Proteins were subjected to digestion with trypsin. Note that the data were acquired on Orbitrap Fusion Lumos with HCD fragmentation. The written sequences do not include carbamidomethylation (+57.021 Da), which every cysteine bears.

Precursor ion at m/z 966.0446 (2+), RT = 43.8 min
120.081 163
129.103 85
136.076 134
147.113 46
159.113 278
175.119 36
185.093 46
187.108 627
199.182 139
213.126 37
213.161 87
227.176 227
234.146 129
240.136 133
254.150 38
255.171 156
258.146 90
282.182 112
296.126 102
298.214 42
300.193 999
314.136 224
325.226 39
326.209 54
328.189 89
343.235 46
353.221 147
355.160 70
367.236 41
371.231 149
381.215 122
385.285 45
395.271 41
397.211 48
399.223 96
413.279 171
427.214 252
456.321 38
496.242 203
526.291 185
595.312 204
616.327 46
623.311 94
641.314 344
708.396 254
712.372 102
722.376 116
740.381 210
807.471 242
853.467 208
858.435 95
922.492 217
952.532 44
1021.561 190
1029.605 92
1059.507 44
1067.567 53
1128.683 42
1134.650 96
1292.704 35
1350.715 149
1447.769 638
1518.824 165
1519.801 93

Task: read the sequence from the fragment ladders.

For the precursor at m/z 966.0446 in charge state 2+, the neutral mass is 1930.075 Da.

y ladder, read from the C-terminal end, beginning with water plus a proton (19.018):
y1 147.113: +128.095 = K
y2 234.146: +87.033 = S
y3 381.215: +147.069 = F
y4 496.242: +115.027 = D
y5 595.312: +99.070 = V
y6 708.396: +113.084 = L/I
y7 807.471: +99.075 = V
y8 922.492: +115.021 = D
y9 1021.561: +99.069 = V
y10 1134.650: +113.089 = L/I
y12 1350.715: +216.065 = a gap (could be D + T, or E + S, in either order)
y13 1447.769: +97.054 = P
y14 1518.824: +71.055 = A
Last y ion to MH+: 412.26 = an unresolved gap

b ladder from the N-terminus, baseline proton = 1.007:
b2 187.108: +186.101 = a gap (could be S + V, in either order)
b3 300.193: +113.085 = L/I
b4 413.279: +113.086 = L/I

Sequence with mass gaps: [186.101 Da]LLAP[216.065 Da]LVDVLVDFSK. L = Leu or Ile.

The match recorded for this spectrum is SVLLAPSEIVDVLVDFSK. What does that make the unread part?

SV weighs 186.100, for the gap of 186.101.
SE weighs 216.075, for the gap of 216.065.
Total: 1930.066 Da calculated, 1930.075 Da from the precursor.

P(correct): 0.99
Identified fragments: 147.11: y1 | 234.15: y2 | 381.22: y3 | 496.24: y4 | 595.31: y5 | 708.40: y6 | 807.47: y7 | 922.49: y8 | 1021.56: y9 | 1134.65: y10 | 1350.72: y12 | 1447.77: y13 | 1518.82: y14 | 187.11: b2 | 300.19: b3 | 413.28: b4 | 129.10: y1-H2O | 282.18: b3-H2O | 395.27: b4-H2O | 159.11: a2 | 385.29: a4 | 185.09: internal PS | 199.18: internal LL-CO | 213.16: internal VL | 227.18: internal LL | 296.13: internal PSE-H2O | 298.21: internal LLA | 314.14: internal PSE | 328.19: internal IVD | 526.29: internal PSEIV | 641.31: internal PSEIVD | 120.08: immonium F